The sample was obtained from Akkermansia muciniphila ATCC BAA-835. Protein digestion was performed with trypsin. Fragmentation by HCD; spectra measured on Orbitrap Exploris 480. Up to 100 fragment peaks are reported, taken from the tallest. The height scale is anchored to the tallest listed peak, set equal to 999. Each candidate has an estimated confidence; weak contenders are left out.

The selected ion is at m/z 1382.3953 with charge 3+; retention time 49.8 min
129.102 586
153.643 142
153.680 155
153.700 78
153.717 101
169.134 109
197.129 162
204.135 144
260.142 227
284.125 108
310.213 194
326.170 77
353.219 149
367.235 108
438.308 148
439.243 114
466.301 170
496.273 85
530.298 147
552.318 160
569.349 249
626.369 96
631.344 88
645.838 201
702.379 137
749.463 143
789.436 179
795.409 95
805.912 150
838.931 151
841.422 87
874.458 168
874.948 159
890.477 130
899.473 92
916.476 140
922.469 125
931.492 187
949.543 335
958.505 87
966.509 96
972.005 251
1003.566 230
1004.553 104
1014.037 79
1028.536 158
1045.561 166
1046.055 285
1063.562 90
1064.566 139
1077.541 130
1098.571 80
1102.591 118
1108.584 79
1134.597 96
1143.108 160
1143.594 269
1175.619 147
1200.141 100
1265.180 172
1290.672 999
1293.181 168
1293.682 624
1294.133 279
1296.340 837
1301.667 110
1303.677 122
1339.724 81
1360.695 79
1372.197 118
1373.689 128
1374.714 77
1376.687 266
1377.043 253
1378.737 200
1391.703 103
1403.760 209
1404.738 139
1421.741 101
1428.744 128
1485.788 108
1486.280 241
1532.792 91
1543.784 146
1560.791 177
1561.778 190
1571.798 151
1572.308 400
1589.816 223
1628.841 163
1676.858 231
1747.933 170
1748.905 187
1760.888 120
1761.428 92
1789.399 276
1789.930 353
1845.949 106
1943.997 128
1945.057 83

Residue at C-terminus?
K (lysine).

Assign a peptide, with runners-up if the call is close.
{"MKPVIGYTLGDQSGIGPEVISAALASGELPEDAEYRLIGK": "99%"}

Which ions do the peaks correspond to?
1290.672,y11
129.102,y1-H2O
1572.308,y31^2+i
949.543,y8
1046.055,y20^2+i
1376.687,p-NH3^3
972.005,b19^2
569.349,b5
1486.280,y29^2+i
1676.858,y15
1003.566,b9
260.142,b2
1589.816,y14
1403.760,y12
645.838,y11^2
310.213,PVI internal
789.436,b7
1560.791,b15
874.458,y16^2
1293.181,y25^2
1045.561,y20^2
197.129,PV internal
552.318,b5-NH3
1143.108,b23^2
1028.536,b20^2
838.931,y15^2
1571.798,y31^2
438.308,KPVI internal
1175.619,b11
530.298,PVIGY internal
1543.784,b15-NH3
204.135,y2
749.463,y6
1064.566,y9
702.379,y12^2
890.477,b8
1373.689,b13-NH3
922.469,b18^2
1303.677,b12
439.243,b4-NH3
169.134,PV-CO internal
1485.788,y29^2
284.125,GPE internal
367.235,PVIG internal
1421.741,y28^2
966.509,y18^2
626.369,b6
1134.597,b23-NH3^2
795.409,y14^2
1532.792,y13
1063.562,b21-NH3^2
631.344,PVIGYT internal
1098.571,b22-H2O^2
326.170,PEV internal

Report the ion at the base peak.
The signal at m/z 1290.672 corresponds to y11, namely the last 11 residues (PEDAEYRLIGK), charge 1+.

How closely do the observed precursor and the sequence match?
Calc. m/z 1382.3873, error +5.8 ppm.

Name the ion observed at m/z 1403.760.
m/z 1403.760 is y12: the last 12 residues (LPEDAEYRLIGK), charge 1+.